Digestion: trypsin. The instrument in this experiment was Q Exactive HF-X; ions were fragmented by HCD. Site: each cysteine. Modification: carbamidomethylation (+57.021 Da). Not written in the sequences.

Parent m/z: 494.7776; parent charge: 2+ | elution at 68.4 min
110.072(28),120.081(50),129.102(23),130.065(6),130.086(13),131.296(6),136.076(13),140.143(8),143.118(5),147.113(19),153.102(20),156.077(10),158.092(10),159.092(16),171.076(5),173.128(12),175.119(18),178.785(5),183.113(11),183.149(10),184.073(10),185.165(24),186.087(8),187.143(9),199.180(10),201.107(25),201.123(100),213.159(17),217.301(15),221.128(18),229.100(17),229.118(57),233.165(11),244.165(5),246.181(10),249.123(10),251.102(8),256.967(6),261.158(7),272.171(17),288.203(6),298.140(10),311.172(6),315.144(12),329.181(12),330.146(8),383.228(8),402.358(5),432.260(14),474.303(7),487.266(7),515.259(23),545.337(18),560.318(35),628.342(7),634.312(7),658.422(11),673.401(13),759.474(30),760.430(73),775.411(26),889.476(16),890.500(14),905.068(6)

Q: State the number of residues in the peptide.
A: Length: 9 residues.

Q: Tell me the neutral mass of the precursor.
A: Taking the proton mass 1.00728 off the m/z and then multiplying by 2 gives 987.541 Da.

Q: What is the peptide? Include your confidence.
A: VESLGAWVK
Confidence: 0.99
Could also be: none found

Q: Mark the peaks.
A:
y1-18: 129.102
y1-17: 130.086
y1: 147.113
W immonium: 159.092
a2: 201.123
b2: 229.118
y2: 246.181
b3-18: 298.140
int GAW: 315.144
int SLGA: 329.181
y3: 432.260
y5: 560.318
y6: 673.401
y7: 760.430
y8: 889.476

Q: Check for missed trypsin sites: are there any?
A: None present.

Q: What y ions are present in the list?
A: y1, y2, y3, y5, y6, y7 and y8.